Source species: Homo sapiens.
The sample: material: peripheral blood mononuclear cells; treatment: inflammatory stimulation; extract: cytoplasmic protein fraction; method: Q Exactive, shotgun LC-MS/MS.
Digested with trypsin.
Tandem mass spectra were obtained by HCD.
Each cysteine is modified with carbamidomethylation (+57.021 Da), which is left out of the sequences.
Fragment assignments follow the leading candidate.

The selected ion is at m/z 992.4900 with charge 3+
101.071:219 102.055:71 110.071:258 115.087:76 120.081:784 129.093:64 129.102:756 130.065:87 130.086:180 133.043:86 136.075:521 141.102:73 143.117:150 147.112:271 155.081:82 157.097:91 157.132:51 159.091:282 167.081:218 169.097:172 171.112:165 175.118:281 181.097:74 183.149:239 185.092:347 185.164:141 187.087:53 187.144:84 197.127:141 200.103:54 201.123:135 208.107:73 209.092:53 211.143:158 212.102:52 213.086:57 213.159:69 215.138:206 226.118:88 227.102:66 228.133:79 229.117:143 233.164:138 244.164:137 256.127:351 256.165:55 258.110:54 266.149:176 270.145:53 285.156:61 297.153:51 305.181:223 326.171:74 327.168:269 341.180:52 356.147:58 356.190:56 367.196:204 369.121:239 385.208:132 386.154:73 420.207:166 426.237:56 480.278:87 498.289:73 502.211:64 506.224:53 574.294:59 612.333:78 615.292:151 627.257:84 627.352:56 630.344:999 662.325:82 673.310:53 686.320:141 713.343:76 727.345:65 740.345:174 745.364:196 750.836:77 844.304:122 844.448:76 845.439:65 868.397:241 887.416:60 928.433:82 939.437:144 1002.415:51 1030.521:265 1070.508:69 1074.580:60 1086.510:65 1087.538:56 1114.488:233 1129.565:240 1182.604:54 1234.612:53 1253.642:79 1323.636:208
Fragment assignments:
147.112 y1 +K
305.181 y3 +GT
420.207 y4 +D
630.344 y6 +PL
745.364 y7 +D
844.448 y8 +V
1030.521 y9 +W
226.118 b2 +QP
129.102 y1-18
130.086 y1-17
612.333 y6-18
208.107 b2-18
209.092 b2-17
369.121 b3-17
1114.488 b10-18
686.320 b12-18^2
750.836 b13-18^2
101.071 a1
326.171 int DPL
502.211 int KEED
102.055 imm E
133.043 imm C(cam)
136.075 imm Y
159.091 imm W
Putative peptide: QPCPSQYSAIKEEDLVVWVDPLDGTK via the M+1 peak
P(correct): 0.90
Other contenders: none in contention
Modifications: only the fixed ones
Theoretical neutral mass: 2973.4430 Da
Matched intensity: 37%
Organism: Homo sapiens
Measured neutral mass: 2974.448 Da (M+1 peak)
Order not fixed by the main ion series: Q1-P2, C3-V17, P21-L22, G24-T25